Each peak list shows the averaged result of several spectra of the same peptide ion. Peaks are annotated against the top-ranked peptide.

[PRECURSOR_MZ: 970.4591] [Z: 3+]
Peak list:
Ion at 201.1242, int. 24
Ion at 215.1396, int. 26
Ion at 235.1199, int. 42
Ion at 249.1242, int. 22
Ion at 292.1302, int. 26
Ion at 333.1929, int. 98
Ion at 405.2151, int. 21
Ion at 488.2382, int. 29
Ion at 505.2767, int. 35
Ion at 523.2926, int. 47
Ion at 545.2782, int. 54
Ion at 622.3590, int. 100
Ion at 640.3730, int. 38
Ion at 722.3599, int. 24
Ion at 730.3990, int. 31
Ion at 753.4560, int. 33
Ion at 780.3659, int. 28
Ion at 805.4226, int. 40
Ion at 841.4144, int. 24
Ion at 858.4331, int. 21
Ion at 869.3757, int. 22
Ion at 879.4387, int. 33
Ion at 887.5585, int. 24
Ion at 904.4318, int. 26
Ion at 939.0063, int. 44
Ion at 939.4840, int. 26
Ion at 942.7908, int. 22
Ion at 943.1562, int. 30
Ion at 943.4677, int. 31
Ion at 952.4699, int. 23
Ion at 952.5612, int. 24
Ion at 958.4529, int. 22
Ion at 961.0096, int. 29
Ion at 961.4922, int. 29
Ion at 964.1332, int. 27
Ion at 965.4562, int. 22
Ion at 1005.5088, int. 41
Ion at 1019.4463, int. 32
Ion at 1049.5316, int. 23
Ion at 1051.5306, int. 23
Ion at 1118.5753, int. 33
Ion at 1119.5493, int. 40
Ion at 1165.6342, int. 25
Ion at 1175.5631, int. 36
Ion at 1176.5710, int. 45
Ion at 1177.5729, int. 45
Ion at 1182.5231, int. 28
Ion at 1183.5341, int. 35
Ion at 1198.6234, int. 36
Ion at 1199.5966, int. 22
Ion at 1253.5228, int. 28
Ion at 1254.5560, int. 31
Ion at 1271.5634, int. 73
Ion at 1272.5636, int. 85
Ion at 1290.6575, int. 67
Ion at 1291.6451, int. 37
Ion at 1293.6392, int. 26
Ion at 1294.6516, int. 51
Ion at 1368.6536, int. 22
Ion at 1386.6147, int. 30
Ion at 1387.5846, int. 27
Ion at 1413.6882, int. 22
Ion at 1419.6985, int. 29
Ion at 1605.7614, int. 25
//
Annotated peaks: y2 333.1929; b4 488.2382; y4 545.2782; y6 730.3990; b8-NH3 841.4144; b8 858.4331; b17-H2O++ 943.4677; b17++ 952.4699; y19++ 1119.5493; y11 1291.6451
Best candidate: TEKEAIDAGTTWWEGDLF[Deamidated]QGKPDWK, probability 90%
Formula: C133H189N31O43; Calculated monoisotopic mass: 2908.3556 Da

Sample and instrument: Source species: Escherichia coli. Fragmentation type: HCD.